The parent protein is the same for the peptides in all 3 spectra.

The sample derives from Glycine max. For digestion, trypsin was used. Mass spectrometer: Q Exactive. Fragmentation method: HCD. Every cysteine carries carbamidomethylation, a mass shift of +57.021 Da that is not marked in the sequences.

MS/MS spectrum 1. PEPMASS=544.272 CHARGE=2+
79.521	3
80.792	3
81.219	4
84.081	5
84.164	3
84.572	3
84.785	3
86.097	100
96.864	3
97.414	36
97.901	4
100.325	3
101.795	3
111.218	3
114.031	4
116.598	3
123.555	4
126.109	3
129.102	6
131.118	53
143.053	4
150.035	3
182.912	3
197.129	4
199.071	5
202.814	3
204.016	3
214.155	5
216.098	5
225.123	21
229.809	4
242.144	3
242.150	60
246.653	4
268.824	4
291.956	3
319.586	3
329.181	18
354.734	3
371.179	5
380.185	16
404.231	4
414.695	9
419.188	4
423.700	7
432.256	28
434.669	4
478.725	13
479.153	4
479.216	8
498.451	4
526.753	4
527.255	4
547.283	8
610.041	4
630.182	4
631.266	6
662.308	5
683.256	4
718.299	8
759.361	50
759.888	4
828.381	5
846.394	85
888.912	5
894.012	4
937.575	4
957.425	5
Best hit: LQSPDDERK
Chance of being right: 0.99
Competing matches: none close
Matched peaks: {"Imm-K-NH3": 84.081, "Imm-L/I": 86.097, "y(1)-H2O": 129.102, "a(2)": 214.155, "int QS": 216.098, "b(2)-NH3": 225.123, "b(2)": 242.150, "b(3)": 329.181, "y(6)-H2O++": 371.179, "y(6)++": 380.185, "y(7)-H2O++": 414.695, "y(7)++": 423.700, "y(3)": 432.256, "y(8)-H2O++": 478.725, "y(8)-NH3++": 479.216, "y(4)": 547.283, "y(5)": 662.308, "y(6)": 759.361, "y(7)-H2O": 828.381, "y(7)": 846.394, "y(8)-NH3": 957.425}

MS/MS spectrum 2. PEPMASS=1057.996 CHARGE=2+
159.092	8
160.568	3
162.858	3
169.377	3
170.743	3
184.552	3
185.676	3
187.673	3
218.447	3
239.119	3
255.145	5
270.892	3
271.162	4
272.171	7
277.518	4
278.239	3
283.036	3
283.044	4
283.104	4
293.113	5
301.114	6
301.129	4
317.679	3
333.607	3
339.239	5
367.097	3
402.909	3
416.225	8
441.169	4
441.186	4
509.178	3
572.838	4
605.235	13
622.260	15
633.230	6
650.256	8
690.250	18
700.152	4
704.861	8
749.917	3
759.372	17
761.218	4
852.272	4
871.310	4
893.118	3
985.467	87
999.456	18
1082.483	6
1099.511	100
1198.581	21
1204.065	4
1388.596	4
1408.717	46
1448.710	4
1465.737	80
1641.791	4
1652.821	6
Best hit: YEGNWGPLVNPESQQGSPR
Chance of being right: 0.99
Competing matches: none close
Matched peaks: {"Imm-W": 159.092, "y(2)-NH3": 255.145, "y(2)": 272.171, "int EGN-H2O": 283.104, "b(2)": 293.113, "int EGN": 301.114, "int NW": 301.129, "y(4)": 416.225, "a(5)": 622.260, "b(5)-NH3": 633.230, "b(5)": 650.256, "b(6)-NH3": 690.250, "y(13)++": 704.861, "y(7)": 759.372, "y(9)": 985.467, "b(9)-NH3": 999.456, "y(10)-NH3": 1082.483, "y(10)": 1099.511, "y(11)": 1198.581, "y(13)": 1408.717, "y(14)-NH3": 1448.710, "y(14)": 1465.737}

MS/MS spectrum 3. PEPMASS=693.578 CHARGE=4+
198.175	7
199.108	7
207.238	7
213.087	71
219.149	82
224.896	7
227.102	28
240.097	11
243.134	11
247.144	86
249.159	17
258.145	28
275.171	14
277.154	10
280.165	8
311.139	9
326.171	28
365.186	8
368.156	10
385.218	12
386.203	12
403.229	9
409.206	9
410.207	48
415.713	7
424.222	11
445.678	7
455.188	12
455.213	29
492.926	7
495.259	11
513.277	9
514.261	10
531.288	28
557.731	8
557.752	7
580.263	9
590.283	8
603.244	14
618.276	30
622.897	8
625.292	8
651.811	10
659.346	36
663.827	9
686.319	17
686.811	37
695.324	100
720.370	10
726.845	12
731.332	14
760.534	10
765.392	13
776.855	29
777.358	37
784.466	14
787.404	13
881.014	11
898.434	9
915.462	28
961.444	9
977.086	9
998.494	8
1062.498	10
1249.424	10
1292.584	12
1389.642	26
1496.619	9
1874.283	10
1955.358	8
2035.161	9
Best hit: VFYLAGNPDIEYPETM[Oxidation]QQQQQQK
Chance of being right: 0.99
Competing matches: none close
Matched peaks: {"int PE-CO": 199.108, "int PD": 213.087, "a(2)": 219.149, "int PE": 227.102, "int IE": 243.134, "b(2)": 247.144, "int YL-CO": 249.159, "y(2)-NH3": 258.145, "y(2)": 275.171, "int YL": 277.154, "int FY": 311.139, "int PDI": 326.171, "y(3)-H2O": 385.218, "y(3)-NH3": 386.203, "y(3)": 403.229, "b(3)": 410.207, "int FYL": 424.222, "int PDIE": 455.213, "int FYLA": 495.259, "y(4)-H2O": 513.277, "y(4)-NH3": 514.261, "y(4)": 531.288, "int PETM[Oxidation]Q": 603.244, "int PDIEY": 618.276, "y(5)": 659.346, "y(11)-H2O++": 686.319, "y(11)-NH3++": 686.811, "y(11)++": 695.324, "b(7)": 765.392, "y(12)++": 776.855, "y(12)++ M+1": 777.358, "y(6)": 787.404, "y(7)-NH3": 898.434, "y(7)": 915.462, "y(8)-CH4SO": 998.494, "y(8)": 1062.498, "y(10)": 1292.584, "y(11)": 1389.642}

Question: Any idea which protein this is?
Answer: Glycinin G4 (GY4, P02858).

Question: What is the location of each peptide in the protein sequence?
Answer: VFYLAGNPDIEYPETMQQQQQQK (186-208), LQSPDDERK (252-260), YEGNWGPLVNPESQQGSPR (541-559).

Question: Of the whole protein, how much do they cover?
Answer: Out of 563 residues, 51; that is 9%.